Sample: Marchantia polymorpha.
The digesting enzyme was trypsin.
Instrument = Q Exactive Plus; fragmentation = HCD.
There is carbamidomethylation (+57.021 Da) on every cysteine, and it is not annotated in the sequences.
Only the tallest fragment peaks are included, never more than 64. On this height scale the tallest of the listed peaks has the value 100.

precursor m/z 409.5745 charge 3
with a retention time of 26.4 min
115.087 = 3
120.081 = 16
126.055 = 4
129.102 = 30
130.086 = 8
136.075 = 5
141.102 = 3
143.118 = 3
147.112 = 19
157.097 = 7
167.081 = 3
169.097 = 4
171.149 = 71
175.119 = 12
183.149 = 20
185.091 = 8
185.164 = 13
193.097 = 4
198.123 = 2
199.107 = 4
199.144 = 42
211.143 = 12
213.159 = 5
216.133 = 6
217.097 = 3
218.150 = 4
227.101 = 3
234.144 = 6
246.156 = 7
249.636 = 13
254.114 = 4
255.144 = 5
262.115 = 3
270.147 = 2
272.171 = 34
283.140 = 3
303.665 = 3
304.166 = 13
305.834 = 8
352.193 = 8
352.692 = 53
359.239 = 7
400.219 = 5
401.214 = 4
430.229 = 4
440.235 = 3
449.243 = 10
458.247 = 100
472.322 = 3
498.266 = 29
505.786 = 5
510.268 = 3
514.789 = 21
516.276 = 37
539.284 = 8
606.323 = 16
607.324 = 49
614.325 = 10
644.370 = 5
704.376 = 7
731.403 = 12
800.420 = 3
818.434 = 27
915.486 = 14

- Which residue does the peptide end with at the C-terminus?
  K (lysine).

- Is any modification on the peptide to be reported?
  Negative.

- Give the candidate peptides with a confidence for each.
  VVLPSSKPGQSK
Conf.: high

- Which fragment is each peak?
  129.102 = y1-H2O; 130.086 = y1-NH3; 147.112 = y1; 157.097 = int. PS-CO; 167.081 = int. PS-H2O; 171.149 = a2; 183.149 = int. LP-CO; 185.091 = int. PS; 185.164 = int. VL-CO; 199.144 = b2; 211.143 = int. LP; 213.159 = int. VL; 216.133 = y2-H2O; 234.144 = y2; 249.636 = y5-H2O^2; 283.140 = int. PGQ; 305.834 = y9^3; 400.219 = int. PSSK; 401.214 = y4-H2O; 449.243 = y9-H2O^2; 458.247 = y9^2; 498.266 = y5-H2O; 505.786 = y10-H2O^2; 514.789 = y10^2; 516.276 = y5; 644.370 = y6; 731.403 = y7; 800.420 = y8-H2O; 818.434 = y8; 915.486 = y9